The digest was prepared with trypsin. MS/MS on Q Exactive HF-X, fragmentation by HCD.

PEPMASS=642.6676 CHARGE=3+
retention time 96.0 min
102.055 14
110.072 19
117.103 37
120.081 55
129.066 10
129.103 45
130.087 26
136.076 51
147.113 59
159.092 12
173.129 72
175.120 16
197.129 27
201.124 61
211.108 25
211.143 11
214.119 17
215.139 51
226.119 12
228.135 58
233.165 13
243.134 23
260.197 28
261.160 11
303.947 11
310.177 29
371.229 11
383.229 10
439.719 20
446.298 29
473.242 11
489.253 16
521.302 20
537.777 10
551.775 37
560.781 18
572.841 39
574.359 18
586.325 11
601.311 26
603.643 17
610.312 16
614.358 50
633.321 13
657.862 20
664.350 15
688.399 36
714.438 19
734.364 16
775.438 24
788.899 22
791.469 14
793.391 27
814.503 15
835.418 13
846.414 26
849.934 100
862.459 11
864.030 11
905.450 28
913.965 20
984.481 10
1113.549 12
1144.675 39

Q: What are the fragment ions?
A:
- y1+, 147.113
- y2+, 310.177
- y3+, 473.242
- y4+, 586.325
- y10++, 664.350
- y12++, 793.391
- y13++, 849.934
- y14++, 913.965
- b2+, 228.135
- y1-H2O+, 129.103
- y1-NH3+, 130.087
- y14-NH3++, 905.450
- b2-NH3+, 211.108
- Imm-E, 102.055
- Imm-Y, 136.076

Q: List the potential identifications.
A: VQLEELRDDLELYYK
Assignment confidence: almost certain, 99%
Close rivals: none
Likely interfering peptide: EIVNVGHSFHVIFDDSSNQSVLK (4+, m/z 643.58): b2+ 243.134, y2+ 260.197, y4+ 446.298, y5+ 574.359, y6+ 688.399, y7+ 775.438, y8+ 862.459